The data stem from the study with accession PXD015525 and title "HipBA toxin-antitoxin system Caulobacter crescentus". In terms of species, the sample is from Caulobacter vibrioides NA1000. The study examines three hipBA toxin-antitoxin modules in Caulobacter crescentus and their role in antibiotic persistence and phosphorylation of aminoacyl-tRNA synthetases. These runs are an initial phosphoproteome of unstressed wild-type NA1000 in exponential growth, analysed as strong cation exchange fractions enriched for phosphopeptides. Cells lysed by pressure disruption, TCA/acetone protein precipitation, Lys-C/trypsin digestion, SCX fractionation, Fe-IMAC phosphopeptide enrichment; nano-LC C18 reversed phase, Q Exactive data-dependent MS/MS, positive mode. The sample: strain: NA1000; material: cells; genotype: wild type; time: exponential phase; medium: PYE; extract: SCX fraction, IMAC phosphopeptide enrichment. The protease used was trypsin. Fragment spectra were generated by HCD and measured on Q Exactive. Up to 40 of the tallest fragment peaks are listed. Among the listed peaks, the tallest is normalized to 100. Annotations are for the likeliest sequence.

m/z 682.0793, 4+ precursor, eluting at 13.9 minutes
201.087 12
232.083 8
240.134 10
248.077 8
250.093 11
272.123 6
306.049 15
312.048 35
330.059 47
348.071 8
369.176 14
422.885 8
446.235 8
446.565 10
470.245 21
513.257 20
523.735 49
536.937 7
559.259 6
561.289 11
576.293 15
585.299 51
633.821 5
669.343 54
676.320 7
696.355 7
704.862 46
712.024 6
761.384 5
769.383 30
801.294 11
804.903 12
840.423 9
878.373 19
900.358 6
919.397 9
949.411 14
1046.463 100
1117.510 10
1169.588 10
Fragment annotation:
561.29	y5
676.32	y6
878.37	y8
949.41	y9
1046.46	y10
523.74	y10 2+
1117.51	y11
559.26	y11 2+
1169.59	b12
585.30	b12 2+
633.82	b13 2+
422.89	b13 3+
669.34	b14 2+
446.57	b14 3+
704.86	b15 2+
470.25	b15 3+
769.38	b16 2+
513.26	b16 3+
804.90	b17 2+
536.94	b17 3+
840.42	b18 2+
576.29	b12-H2O 2+
696.36	b15-NH3 2+
201.09	int(AE)
240.13	int(APA)
272.12	int(EAA)
369.18	int(APEA)
Sequences that fit: {"KAERAPEAASSAPAAEAAPASDDGEEVK": 0.90}
Mods: none | Calculated monoisotopic mass: 2724.2838 Da | From protein: DUF4167 domain-containing protein (CCNA_00920, A0A0H3C6N5) | Taxon: Caulobacter vibrioides | Observed mass: 2724.288 Da | Residues whose order the peaks leave open: K1-A12, S21-D22, G24-K28